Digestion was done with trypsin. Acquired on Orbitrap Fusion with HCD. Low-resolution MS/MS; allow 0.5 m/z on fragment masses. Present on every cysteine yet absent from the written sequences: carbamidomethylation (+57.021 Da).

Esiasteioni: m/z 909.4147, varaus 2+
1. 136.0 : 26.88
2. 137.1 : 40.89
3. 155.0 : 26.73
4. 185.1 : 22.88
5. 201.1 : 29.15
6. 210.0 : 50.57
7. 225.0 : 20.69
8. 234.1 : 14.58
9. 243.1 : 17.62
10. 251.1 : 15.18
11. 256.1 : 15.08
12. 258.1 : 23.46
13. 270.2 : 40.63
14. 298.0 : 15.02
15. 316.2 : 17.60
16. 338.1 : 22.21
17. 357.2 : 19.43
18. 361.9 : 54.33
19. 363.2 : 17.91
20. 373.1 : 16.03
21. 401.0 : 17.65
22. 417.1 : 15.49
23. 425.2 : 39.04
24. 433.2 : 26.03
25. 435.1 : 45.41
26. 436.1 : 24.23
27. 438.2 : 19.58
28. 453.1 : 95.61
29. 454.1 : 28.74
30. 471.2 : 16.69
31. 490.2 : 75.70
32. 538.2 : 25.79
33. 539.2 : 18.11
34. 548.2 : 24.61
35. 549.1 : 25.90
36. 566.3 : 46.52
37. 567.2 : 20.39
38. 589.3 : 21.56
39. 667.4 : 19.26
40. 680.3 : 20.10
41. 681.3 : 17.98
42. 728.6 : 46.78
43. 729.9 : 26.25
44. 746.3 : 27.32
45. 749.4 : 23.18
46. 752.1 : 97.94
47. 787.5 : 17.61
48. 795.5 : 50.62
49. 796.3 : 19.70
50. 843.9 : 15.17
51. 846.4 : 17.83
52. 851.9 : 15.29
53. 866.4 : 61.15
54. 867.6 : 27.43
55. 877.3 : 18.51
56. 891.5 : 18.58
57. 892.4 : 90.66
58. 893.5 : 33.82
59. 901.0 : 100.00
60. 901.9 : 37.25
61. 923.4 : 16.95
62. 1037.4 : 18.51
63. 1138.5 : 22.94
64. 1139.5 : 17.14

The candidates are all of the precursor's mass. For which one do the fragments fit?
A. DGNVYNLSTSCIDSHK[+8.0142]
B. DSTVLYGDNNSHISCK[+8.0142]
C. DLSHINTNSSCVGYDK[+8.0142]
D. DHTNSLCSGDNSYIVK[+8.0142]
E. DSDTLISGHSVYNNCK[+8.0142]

DLSHINTNSSCVGYDK[+8.0142], option C.

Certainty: 99%
Assigned peaks: {"155.0": "y1", "270.2": "y2", "433.2": "y3", "490.2": "y4", "589.3": "y5", "749.4": "y6", "923.4": "y8", "1037.4": "y9", "1138.5": "y10", "752.1": "y13(2+)", "795.5": "y14(2+)", "851.9": "y15(2+)", "316.2": "b3", "453.1": "b4", "566.3": "b5", "680.3": "b6", "137.1": "y1-H2O", "435.1": "b4-H2O", "548.2": "b5-H2O", "877.3": "b8-H2O", "201.1": "a2", "425.2": "a4", "538.2": "a5", "136.0": "Y immonium", "454.1": "b4 isotope", "567.2": "b5 isotope", "1139.5": "y10 isotope"}